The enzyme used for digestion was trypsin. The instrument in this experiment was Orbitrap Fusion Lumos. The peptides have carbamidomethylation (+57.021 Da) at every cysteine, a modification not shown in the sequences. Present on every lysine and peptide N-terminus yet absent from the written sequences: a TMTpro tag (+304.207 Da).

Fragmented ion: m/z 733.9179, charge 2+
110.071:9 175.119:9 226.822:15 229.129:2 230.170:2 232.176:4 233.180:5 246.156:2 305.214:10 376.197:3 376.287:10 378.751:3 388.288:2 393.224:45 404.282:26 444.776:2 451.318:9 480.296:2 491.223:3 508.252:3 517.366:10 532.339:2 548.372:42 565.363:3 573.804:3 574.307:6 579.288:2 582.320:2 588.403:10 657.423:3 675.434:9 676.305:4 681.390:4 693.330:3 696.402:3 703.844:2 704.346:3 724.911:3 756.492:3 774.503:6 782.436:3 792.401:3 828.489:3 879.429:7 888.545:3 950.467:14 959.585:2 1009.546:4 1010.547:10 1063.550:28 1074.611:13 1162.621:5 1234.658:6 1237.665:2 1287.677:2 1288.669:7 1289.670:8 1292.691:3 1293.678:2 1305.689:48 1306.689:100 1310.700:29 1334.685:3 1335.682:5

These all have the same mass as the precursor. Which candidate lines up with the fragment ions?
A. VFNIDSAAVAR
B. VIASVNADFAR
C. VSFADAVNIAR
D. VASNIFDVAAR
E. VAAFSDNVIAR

The answer is VIASVNADFAR, option B.

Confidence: confident
Fragment matches:
y1	175.12
y2-NH3	229.13
y2	246.16
tag ion	305.21
y3-NH3	376.20
a1	376.29
y3	393.22
b1	404.28
y4-NH3	491.22
y4	508.25
b2	517.37
y5	579.29
b3	588.40
b4-H2O	657.42
b4	675.43
y6-NH3	676.31
y6	693.33
precursor-H2O^2+	724.91
b5-H2O	756.49
b5	774.50
y7	792.40
y8	879.43
b6	888.55
y9	950.47
b7	959.59
y10	1063.55
b8	1074.61
Another precursor seems to contribute: NYVTLDHMEVMNK (3+, m/z 734.72): y1 451.32, y2 565.36, b2 582.32, b3 681.39, y3 696.40, b4 782.44, b6 1010.55